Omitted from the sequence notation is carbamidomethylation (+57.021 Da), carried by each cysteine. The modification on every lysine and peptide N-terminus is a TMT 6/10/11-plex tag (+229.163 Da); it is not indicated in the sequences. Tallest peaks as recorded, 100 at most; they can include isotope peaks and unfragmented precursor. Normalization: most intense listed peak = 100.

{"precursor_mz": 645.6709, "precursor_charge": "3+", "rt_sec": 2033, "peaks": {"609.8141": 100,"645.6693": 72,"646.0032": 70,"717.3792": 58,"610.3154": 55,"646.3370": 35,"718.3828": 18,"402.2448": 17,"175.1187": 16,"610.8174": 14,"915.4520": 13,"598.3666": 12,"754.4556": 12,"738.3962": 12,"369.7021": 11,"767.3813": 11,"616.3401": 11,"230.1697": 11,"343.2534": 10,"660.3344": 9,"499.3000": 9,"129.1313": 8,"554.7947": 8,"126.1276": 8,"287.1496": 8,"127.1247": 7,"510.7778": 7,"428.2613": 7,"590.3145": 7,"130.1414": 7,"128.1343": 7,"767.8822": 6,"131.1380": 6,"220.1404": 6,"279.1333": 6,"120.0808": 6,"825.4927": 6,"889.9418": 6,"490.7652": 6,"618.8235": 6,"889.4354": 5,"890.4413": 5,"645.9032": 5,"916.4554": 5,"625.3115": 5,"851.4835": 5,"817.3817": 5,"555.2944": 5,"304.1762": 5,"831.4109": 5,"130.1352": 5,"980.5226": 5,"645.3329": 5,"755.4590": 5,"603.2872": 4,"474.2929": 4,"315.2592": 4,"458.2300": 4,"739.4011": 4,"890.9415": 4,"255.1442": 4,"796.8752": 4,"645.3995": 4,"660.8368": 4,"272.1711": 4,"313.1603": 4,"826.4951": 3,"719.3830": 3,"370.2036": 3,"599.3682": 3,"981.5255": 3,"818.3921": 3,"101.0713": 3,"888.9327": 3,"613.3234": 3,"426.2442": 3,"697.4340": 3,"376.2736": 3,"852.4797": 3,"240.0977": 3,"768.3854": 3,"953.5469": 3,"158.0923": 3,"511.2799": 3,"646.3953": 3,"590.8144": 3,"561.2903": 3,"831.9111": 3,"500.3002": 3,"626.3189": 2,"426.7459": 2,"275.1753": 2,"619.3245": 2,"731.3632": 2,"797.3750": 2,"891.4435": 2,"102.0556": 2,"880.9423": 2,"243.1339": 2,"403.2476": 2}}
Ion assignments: immonium Q 101.0713, immonium F 120.0808, tag reporter 126.1276, tag reporter 127.1247, tag reporter 128.1343, tag reporter 129.1313, tag reporter 130.1352, tag reporter 130.1414, tag reporter 131.1380, y(1)-NH3 158.0923, y(1) 175.1187, tag ion 230.1697, int. FR 304.1762, a(1) 315.2592, b(1) 343.2534, y(3) 402.2448, y(3) isotope 403.2476, y(8)^2 458.2300, b(2) 474.2929, b(7)^2 510.7778, b(7)^2 isotope 511.2799, y(10)^2 609.8141, y(10)^2 isotope 610.3154, y(10)^2 2nd isotope 610.8174, y(5) 616.3401, parent^3 645.6693, parent^3 isotope 646.0032, parent^3 2nd isotope 646.3370, b(10)^2 660.3344, b(10)^2 isotope 660.8368, b(5) 717.3792, b(5) isotope 718.3828, b(5) 2nd isotope 719.3830, y(6) 731.3632, b(12)^2 767.3813, b(12)^2 isotope 767.8822, b(12)^2 2nd isotope 768.3854, y(14)^2 796.8752, y(14)^2 isotope 797.3750, b(13)^2 831.4109, b(13)^2 isotope 831.9111, b(14)^2 880.9423, y(8) 915.4520, y(8) isotope 916.4554
Sequences that fit: {"IMAGDFRPSDVDQVR": "99%"}
Modifications: only the fixed ones | Calculated monoisotopic mass: 1933.9883 Da | Error: +1.3 ppm | Intensity explained: 71% | Bond coverage: 9 of 14

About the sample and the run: The sample was obtained from Oceanidesulfovibrio marinus. The sample: run type: fraction series; strain: CS1; material: cells. Cleaved with trypsin. Acquisition details: instrument Q Exactive Plus, fragmentation HCD.